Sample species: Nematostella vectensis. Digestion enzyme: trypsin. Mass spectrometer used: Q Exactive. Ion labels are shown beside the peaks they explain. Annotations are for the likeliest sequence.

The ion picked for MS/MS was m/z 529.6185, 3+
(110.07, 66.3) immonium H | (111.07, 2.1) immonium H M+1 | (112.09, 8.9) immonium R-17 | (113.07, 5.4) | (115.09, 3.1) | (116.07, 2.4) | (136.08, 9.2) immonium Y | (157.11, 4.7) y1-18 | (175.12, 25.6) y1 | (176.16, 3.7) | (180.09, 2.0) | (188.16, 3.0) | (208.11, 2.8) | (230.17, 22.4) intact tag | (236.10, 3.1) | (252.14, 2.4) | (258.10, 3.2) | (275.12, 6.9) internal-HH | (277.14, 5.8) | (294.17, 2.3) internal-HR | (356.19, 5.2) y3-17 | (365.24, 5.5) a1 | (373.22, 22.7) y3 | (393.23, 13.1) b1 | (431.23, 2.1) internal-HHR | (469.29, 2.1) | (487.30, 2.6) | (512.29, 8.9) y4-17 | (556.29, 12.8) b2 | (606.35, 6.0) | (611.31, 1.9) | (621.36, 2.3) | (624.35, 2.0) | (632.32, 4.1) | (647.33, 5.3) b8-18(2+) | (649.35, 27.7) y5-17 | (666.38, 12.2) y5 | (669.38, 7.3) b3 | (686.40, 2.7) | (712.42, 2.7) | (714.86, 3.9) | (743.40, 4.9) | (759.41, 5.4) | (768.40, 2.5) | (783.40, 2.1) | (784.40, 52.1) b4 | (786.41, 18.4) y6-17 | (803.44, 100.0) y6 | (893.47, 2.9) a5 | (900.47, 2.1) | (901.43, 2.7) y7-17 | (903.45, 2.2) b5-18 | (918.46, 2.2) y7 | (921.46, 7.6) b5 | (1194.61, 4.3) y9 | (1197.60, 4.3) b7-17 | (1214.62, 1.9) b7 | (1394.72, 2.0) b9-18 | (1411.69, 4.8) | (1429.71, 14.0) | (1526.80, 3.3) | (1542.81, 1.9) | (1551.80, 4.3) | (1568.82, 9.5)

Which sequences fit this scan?
(tmt)-YYLDHHRPTR (high, 99%)

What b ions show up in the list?
b1, b2, b3, b4, b5 and b7.

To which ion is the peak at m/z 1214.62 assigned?
Assignment for m/z 1214.62: b7, i.e. the first 7 residues (YYLDHHR), charge 1+.

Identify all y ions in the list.
y1, y3, y5, y6, y7 and y9.